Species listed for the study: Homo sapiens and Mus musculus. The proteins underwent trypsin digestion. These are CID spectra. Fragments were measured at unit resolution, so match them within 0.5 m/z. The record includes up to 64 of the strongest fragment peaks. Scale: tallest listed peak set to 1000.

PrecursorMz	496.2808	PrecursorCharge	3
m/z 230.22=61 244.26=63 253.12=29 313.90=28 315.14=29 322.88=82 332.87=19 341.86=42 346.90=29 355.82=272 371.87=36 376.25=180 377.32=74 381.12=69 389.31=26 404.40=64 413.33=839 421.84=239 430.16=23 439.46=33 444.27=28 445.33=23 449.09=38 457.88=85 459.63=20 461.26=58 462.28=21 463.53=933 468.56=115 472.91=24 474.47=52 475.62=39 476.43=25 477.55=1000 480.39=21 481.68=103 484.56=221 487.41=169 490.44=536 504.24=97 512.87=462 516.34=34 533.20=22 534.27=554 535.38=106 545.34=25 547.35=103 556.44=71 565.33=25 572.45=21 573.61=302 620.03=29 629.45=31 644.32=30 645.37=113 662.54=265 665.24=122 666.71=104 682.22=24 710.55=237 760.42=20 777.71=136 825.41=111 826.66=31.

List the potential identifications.
[+229.1629]-LTEHDQASK[+229.1629]
ID confidence: 99%

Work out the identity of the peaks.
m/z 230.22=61[?] 244.26=63[?] 253.12=29[?] 313.90=28[?] 315.14=29[?] 322.88=82[y4-H2O^2] 332.87=19[?] 341.86=42[?] 346.90=29[?] 355.82=272[b4^2] 371.87=36[?] 376.25=180[y1] 377.32=74[?] 381.12=69[?] 389.31=26[y5^2] 404.40=64[?] 413.33=839[b5^2] 421.84=239[?] 430.16=23[?] 439.46=33[?] 444.27=28[?] 445.33=23[?] 449.09=38[?] 457.88=85[y6^2] 459.63=20[?] 461.26=58[?] 462.28=21[?] 463.53=933[y2] 468.56=115[b6-H2O^2] 472.91=24[?] 474.47=52[?] 475.62=39[?] 476.43=25[?] 477.55=1000[b6^2] 480.39=21[?] 481.68=103[?] 484.56=221[?] 487.41=169[?] 490.44=536[prec-H2O^3] 504.24=97[b7-H2O^2 or b7-NH3^2] 512.87=462[b7^2] 516.34=34[?] 533.20=22[?] 534.27=554[y3] 535.38=106[y3 13C] 545.34=25[?] 547.35=103[b8-H2O^2] 556.44=71[?] 565.33=25[?] 572.45=21[?] 573.61=302[?] 620.03=29[?] 629.45=31[?] 644.32=30[?] 645.37=113[?] 662.54=265[y4] 665.24=122[?] 666.71=104[?] 682.22=24[?] 710.55=237[b4] 760.42=20[?] 777.71=136[y5] 825.41=111[b5] 826.66=31[?].

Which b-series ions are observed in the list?
b4, b5, b6 and b7.